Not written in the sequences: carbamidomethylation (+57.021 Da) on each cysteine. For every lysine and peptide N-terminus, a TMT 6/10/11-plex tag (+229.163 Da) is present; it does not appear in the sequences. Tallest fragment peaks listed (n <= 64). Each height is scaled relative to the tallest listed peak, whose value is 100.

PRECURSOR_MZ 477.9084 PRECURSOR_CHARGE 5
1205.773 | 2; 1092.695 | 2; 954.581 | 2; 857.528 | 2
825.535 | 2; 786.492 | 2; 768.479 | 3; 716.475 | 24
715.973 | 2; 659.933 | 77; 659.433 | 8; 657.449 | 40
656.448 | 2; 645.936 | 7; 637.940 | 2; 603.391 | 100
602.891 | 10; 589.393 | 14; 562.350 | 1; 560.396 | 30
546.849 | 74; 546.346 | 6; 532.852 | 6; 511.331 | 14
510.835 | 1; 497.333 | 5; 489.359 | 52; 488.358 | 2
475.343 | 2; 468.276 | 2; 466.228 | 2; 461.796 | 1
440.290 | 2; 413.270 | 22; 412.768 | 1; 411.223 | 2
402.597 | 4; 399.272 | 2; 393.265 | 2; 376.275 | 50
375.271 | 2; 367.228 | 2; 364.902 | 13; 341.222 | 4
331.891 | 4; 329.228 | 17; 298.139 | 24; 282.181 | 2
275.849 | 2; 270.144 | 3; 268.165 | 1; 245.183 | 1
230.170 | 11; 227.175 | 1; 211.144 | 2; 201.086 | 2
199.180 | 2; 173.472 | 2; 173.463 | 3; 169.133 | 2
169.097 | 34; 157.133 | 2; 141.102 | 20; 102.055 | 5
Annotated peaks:
376.275 → y1 +K
489.359 → y2 +L
245.183 → y2^2
560.396 → y3 +A
657.449 → y4 +P
329.228 → y4^2
786.492 → y5 +E
857.528 → y6 +A
954.581 → y7 +P
367.228 → b1 +H
468.276 → b2 +T
825.535 → b3 +K
413.270 → b3^2
275.849 → b3^3
461.796 → b4^2 +P
511.331 → b5^2 +V
341.222 → b5^3
1092.695 → b6 +A
546.849 → b6^2
364.902 → b6^3
1205.773 → b7 +I
603.391 → b7^2
402.597 → b7^3
659.933 → b8^2 +I
440.290 → b8^3
716.475 → b9^2 +I
768.479 → y5-H2O
141.102 → internal PA-CO
169.097 → internal PA
199.180 → internal II-CO
201.086 → internal AE
211.144 → internal IP
227.175 → internal II
268.165 → internal PVA
282.181 → internal IPA
298.139 → internal PAE
411.223 → internal IPAE
466.228 → internal PAEPA
102.055 → E immonium
230.170 → tag ion
Candidate peptides:
1. HTKPVAIIIPAEPALK | 0.99
Modified residues: only the fixed ones
Chemical formula: C104[13C]12H196N23[15N]3O26
Monoisotopic mass: 2384.5128 Da
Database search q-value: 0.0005
Source protein: AMP-dependent synthetase/ligase domain-containing protein (CTHT_0030170, G0S3P9)
Residues: 592-607
Protein's organism: Chaetomium thermophilum

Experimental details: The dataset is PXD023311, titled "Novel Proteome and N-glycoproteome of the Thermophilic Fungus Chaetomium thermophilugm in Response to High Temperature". Material from Thermochaetoides thermophila was analysed. The sample: strain: CGMCC 3.17990; material: mycelium; medium: CCM medium; time: 3 days growth; temperature: 30, 50 and 55 °C mixed in one TMT set; fraction: 5. The sample was digested using trypsin. MS instrument: Q Exactive Plus | fragmentation: HCD.